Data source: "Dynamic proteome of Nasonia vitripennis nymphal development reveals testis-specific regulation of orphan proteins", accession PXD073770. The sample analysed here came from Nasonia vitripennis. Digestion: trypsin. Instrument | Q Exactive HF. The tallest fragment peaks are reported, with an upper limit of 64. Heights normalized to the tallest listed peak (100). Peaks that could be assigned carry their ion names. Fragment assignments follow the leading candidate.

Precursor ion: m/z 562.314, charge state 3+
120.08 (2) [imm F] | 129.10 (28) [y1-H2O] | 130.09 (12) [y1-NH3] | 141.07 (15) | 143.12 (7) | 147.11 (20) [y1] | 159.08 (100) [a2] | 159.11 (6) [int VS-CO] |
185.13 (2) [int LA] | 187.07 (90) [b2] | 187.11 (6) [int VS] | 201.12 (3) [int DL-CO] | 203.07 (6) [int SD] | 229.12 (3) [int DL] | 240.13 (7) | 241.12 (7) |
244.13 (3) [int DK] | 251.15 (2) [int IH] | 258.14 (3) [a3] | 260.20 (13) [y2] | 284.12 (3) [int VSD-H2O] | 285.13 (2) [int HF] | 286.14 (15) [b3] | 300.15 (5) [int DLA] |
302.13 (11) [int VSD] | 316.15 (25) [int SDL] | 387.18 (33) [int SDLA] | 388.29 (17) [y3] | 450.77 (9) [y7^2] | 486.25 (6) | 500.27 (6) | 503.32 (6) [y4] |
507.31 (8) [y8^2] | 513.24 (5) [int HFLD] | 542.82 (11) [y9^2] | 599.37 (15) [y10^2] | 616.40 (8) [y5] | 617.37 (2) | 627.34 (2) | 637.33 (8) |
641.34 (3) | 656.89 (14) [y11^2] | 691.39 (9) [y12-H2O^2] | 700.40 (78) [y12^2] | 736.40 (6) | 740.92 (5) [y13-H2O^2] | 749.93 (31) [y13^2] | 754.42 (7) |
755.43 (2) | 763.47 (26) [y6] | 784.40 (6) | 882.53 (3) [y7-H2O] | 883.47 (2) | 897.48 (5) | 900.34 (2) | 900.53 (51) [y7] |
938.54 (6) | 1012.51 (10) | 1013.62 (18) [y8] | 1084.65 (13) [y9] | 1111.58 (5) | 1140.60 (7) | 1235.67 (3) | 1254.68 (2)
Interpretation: DAVSDLAIHFLDKIK
Certainty: 0.99
Modifications: none; Theoretical neutral mass: 1683.9196 Da; From protein: T-complex protein 1 subunit delta (100118805, A0A7M7G3I7); Neutral mass: 1683.920 Da; Order not shown by the fragments: D1-A2